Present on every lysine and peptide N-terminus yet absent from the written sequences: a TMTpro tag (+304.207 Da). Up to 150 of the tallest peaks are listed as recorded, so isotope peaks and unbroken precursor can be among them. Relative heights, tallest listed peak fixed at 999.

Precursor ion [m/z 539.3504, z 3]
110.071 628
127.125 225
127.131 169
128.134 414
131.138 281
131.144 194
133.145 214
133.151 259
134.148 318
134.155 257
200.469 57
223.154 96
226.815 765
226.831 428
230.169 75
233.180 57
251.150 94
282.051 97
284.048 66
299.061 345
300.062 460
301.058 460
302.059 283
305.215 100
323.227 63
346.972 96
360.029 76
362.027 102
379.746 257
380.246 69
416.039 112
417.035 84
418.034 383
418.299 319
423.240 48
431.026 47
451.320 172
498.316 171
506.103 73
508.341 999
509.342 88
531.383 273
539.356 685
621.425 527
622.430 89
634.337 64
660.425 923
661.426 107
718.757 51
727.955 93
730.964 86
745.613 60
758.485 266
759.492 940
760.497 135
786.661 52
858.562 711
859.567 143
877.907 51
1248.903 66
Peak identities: imm H 110.071, reporter ion 127.125, reporter ion 127.131, reporter ion 128.134, reporter ion 131.138, reporter ion 131.144, reporter ion 133.145, reporter ion 133.151, reporter ion 134.148, reporter ion 134.155, int(HI-CO) 223.154, int(HI) 251.150, whole tag 305.215, y4²⁺ 379.746, y4²⁺+i 380.246, b1 418.299, y1 451.320, b6²⁺ 498.316, y2 508.341, y2+i 509.342, b2 531.383, y3 621.425, y3+i 622.430, b3 660.425, b3+i 661.426, y4 758.485, b4 759.492, b4+i 760.497, b5 858.562, b5+i 859.567
Match: LIEVVHIGK, near certain
Elemental formula: C63[13C]14H132N14[15N]4O18 | Monoisotopic mass: 1615.0318 Da | Bond coverage: 8 of 8 | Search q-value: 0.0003

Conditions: Protease used: trypsin. Acquired on Orbitrap Fusion Lumos.